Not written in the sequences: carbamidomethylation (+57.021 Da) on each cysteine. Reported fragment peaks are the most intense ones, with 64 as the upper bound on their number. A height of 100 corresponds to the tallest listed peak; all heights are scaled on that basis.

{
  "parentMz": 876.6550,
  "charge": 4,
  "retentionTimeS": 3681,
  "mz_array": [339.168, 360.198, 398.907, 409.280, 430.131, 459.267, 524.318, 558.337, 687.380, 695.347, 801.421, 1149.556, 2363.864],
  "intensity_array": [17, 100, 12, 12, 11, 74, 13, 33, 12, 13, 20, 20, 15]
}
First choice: GKYDDNFPLVVWQTGSGTQSNM(+15.99)NM(+15.99)NEVVANR
Reliability: low, 60%
Alternative assignments: something else, low, 40%
Interpreted peaks:
y3: 360.198
y4: 459.267
y5: 558.337
y6: 687.380
y7: 801.421
b10: 1149.556
PLVV internal: 409.280

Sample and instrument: Proteomics-type runs of Bacillus samples. Experimental condition: organism: Bacillus sp. The peptides result from digestion with trypsin.